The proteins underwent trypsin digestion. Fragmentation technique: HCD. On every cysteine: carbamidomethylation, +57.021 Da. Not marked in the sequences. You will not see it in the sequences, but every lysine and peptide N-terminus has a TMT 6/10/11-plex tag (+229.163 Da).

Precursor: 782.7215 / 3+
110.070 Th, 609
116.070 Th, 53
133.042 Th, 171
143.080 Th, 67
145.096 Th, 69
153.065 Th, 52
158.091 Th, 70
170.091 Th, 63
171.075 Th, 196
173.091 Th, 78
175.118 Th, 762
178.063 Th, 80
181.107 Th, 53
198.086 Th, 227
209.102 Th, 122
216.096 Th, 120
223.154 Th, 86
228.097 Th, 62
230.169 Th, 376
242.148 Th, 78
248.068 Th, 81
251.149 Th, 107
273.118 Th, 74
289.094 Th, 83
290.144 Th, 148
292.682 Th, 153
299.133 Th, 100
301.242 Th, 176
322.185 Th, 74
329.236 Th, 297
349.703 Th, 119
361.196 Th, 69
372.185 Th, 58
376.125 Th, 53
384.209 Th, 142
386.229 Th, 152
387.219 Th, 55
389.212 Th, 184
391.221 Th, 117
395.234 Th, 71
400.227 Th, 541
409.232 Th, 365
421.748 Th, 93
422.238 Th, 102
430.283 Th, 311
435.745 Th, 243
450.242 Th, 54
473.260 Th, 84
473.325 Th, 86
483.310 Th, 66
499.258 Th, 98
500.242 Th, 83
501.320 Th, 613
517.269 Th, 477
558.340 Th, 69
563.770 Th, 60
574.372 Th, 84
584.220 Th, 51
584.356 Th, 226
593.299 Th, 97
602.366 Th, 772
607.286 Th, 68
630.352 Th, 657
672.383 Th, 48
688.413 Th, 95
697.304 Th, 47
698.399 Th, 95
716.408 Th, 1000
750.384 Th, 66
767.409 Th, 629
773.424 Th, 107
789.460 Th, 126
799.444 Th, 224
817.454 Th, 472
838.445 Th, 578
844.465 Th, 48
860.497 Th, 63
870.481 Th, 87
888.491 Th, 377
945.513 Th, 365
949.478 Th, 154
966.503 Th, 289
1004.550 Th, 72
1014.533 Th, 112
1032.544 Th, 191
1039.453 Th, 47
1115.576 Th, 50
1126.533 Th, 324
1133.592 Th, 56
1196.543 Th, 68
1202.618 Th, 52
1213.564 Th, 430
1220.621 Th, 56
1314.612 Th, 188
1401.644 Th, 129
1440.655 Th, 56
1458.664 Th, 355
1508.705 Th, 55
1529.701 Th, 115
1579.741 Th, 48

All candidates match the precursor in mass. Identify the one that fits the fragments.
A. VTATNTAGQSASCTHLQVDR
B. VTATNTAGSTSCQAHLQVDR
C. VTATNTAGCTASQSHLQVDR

Option: B; peptide: VTATNTAGSTSCQAHLQVDR.

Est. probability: 99%
Matched peaks: y1 at 175.118 | y2 at 290.144 | y3 at 389.212 | y4 at 517.269 | y5 at 630.352 | y6 at 767.409 | y6^2+ at 384.209 | y7 at 838.445 | y8 at 966.503 | y9 at 1126.533 | y9^2+ at 563.770 | y10 at 1213.564 | y10^2+ at 607.286 | y11 at 1314.612 | y12 at 1401.644 | y13 at 1458.664 | y14 at 1529.701 | b1 at 329.236 | b2 at 430.283 | b3 at 501.320 | b4 at 602.366 | b5 at 716.408 | b6 at 817.454 | b7 at 888.491 | b8 at 945.513 | b9 at 1032.544 | b10 at 1133.592 | b11 at 1220.621 | b13 at 1508.705 | b14 at 1579.741 | y1-NH3 at 158.091 | y2-NH3 at 273.118 | y3-NH3 at 372.185 | y4-H2O at 499.258 | y4-NH3 at 500.242 | y6-NH3 at 750.384 | y8-NH3 at 949.478 | y10-NH3 at 1196.543 | y13-H2O at 1440.655 | b3-H2O at 483.310 | b4-H2O at 584.356 | b5-H2O at 698.399 | b6-H2O at 799.444 | b7-H2O at 870.481 | b9-H2O at 1014.533 | b10-H2O at 1115.576 | b11-H2O at 1202.618 | a1 at 301.242 | a3 at 473.325 | a4 at 574.372 | a5 at 688.413 | a6 at 789.460 | a7 at 860.497 | a9 at 1004.550 | TA-CO internal at 145.096 | TA internal at 173.091 | AH-CO internal at 181.107 | TN-H2O internal at 198.086 | AH internal at 209.102 | TN internal at 216.096 | HL-CO internal at 223.154 | LQ internal at 242.148 | SC internal at 248.068 | HL internal at 251.149 | CQ internal at 289.094 | AHL internal at 322.185 | SCQ internal at 376.125 | QAHL internal at 450.242 | immonium H at 110.070 | immonium C(cam) at 133.042 | whole tag at 230.169